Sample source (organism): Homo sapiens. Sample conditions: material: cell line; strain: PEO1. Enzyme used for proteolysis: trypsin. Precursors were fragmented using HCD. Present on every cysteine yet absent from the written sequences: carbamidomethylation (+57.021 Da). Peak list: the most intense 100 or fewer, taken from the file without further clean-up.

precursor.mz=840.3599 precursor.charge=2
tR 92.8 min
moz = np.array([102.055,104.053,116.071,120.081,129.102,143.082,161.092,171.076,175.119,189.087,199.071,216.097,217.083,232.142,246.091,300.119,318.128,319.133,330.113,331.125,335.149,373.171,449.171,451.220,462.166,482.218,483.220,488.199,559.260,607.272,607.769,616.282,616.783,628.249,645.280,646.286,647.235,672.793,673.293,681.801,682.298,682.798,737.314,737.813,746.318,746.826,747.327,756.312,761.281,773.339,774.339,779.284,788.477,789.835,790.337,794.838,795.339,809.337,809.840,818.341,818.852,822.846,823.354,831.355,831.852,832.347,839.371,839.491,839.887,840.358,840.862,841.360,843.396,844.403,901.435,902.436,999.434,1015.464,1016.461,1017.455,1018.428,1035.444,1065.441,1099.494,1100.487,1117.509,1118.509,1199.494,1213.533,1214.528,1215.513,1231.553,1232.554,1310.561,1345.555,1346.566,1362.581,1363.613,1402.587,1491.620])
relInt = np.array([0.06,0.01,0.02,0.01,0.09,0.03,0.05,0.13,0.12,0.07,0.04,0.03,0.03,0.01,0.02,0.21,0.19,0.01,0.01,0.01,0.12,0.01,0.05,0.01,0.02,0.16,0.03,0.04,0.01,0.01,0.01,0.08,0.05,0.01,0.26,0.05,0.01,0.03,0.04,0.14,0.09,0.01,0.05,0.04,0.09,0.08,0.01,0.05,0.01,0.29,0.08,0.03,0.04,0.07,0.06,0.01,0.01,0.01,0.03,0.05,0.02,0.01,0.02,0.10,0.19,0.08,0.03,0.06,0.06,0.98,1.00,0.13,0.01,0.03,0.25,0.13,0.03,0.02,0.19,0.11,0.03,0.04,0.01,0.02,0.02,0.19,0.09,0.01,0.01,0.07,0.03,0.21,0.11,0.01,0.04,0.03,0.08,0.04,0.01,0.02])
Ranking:
  TSEMNTDKQYFCR (prob. 99%)
PTMs: only the fixed ones
Chemical formula: C69H106N20O25S2
Monoisotopic mass: 1678.7079 Da
Share of listed intensity explained: 88%
Bonds covered: 12 of 12
Protein match: 60S ribosomal export protein NMD3 (NMD3, Q96D46)
Protein positions: 350-362
Taxon: Homo sapiens
Precursor neutral mass: 1678.705 Da
Stretches of unproven order: none
Fragment ions: immonium E (102.055); immonium M (104.053); immonium F (120.081); a2 (161.092); b2-18 (171.076); y1 (175.119); b2 (189.087); SE-18 internal (199.071); NT internal (216.097); SE internal (217.083); MN internal (246.091); b3-18 (300.119); b3 (318.128); b3 13C (319.133); NTD internal (331.125); y2 (335.149); b4 (449.171); y6^2+ (451.220); SEMN internal (462.166); y3 (482.218); y3 13C (483.220); y8^2+ (559.260); y9-18^2+ (607.272); y9-18^2+ 13C (607.769); y9^2+ (616.282); y9^2+ 13C (616.783); y4-17 (628.249); y4 (645.280); y4 13C (646.286); b6-17 (647.235); y10-18^2+ (672.793); b11^2+ (673.293); y10^2+ (681.801); y10^2+ 13C (682.298); y10^2+ 13C2 (682.798); y11-18^2+ (737.314); y11-18^2+ 13C (737.813); y11^2+ (746.318); y11^2+ 13C (746.826); y11^2+ 13C2 (747.327); y5-17 (756.312); b7-18 (761.281); y5 (773.339); y5 13C (774.339); b7 (779.284); y12^2+ (789.835); y12^2+ 13C (790.337); parent-18^2+ (831.355); parent-17^2+ (831.852); parent-17^2+ 13C (832.347); parent^2+ (840.358); parent^2+ 13C (840.862); parent^2+ 13C2 (841.360); y6 (901.435); y6 13C (902.436); y7-17 (999.434); y7 (1016.461); b9 (1035.444); y8-18 (1099.494); y8-17 (1100.487); y8 (1117.509); y8 13C (1118.509); y9-18 (1213.533); y9-17 (1214.528); y9 (1231.553); y9 13C (1232.554); y10 (1362.581); y11 (1491.620)